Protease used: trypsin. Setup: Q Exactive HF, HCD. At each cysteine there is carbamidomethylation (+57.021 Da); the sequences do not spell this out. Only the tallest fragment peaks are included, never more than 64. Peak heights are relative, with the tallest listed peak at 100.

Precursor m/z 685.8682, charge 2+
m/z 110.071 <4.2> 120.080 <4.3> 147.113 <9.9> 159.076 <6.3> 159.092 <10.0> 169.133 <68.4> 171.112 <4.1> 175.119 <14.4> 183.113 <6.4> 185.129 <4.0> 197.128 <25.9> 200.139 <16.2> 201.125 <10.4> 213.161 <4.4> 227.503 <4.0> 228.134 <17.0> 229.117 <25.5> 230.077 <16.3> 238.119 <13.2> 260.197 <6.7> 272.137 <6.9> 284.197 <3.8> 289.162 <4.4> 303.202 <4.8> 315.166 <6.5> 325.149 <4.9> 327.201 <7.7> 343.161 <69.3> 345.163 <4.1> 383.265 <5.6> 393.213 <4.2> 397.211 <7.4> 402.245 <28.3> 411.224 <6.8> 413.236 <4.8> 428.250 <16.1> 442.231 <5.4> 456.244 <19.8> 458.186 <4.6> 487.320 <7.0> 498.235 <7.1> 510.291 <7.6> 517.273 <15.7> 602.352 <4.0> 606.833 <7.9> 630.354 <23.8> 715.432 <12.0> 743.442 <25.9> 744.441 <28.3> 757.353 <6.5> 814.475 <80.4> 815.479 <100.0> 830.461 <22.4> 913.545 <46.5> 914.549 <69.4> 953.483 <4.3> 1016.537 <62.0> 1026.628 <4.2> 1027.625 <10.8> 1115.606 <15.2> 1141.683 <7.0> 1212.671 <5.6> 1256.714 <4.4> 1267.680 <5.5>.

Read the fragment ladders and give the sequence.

Precursor neutral mass is 1369.722 Da (m/z 685.8682, charge state 2+).

y series, read from the C-terminus, beginning at water plus a proton (19.018):
y1 147.113: +128.095 = K
y2 260.197: +113.084 = L/I
y4 487.320: +227.123 = perhaps A + R, or L/I + N, or Q + V (order unknown)
y5 602.352: +115.032 = D
y6 715.432: +113.080 = L/I
y7 830.461: +115.029 = D
y8 1016.537: +186.076 = W
y9 1115.606: +99.069 = V
y10 1212.671: +97.065 = P
Remainder from the last y ion to MH+: 158.06 = perhaps A + S, or G + T (order unknown)

Reading, N- to C-terminus: <158.06>PVWDLD<227.123>LK (unresolved stretches are given as masses). Read L as L or I.

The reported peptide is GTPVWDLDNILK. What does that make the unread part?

Gap 158.06 -> GT (158.069)
Gap 227.123 -> NI (227.127)
The whole peptide comes to 1369.724 Da, against 1369.722 measured.

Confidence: secure
Annotation: 1016.537 = y8, 830.461 = y7, 228.134 = a3, 1115.606 = y9, 238.119 = b3-H2O, 715.432 = y6, 159.092 = imm. W, 147.113 = y1, 606.833 = y10++, 487.320 = y4, 260.197 = y2, 159.076 = b2, 1212.671 = y10, 602.352 = y5